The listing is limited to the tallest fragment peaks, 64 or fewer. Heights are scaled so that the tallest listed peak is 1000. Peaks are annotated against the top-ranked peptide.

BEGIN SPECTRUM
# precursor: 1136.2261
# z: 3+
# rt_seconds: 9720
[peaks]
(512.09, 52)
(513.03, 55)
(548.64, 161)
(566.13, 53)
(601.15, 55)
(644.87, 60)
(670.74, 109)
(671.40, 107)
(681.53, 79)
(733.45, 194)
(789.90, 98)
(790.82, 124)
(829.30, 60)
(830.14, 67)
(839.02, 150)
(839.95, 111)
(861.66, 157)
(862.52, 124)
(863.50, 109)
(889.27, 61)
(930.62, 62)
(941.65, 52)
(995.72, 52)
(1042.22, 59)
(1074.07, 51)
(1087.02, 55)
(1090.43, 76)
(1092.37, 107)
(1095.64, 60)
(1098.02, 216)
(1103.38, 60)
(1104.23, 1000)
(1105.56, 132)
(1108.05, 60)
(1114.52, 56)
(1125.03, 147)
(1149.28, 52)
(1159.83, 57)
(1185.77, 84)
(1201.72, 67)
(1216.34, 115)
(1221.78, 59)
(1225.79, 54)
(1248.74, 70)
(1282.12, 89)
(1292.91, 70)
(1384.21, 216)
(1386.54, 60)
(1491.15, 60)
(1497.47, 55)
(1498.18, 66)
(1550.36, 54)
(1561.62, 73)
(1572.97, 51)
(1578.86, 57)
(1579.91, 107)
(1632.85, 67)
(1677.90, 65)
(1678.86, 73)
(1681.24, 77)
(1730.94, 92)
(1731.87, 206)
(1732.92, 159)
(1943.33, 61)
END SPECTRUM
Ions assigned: {"861.66": "y6", "1579.91": "y12", "790.82": "y12++", "839.02": "y13++", "681.53": "b5", "941.65": "b7", "1730.94": "b16", "930.62": "y7-H3PO4", "1578.86": "y13-H3PO4", "1677.90": "y14-H3PO4", "1678.86": "y14-H3PO4 isotope"}
Proposed peptide: [TMT6plex]-SPPVAMETASTGMAAVPDALDHS[Phospho]PSSTLK[TMT6plex]
Posterior probability: 80%
Other possibilities: none close

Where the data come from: Sample from Mus musculus. Conditions of this sample: material: striatum; treatment: L-DOPA; extract: phosphopeptide enrichment (Fe-NTA). The sample was digested using trypsin. Mass spectrometer Orbitrap Fusion, fragmentation CID. The fragment scans are low resolution (about ±0.5 m/z).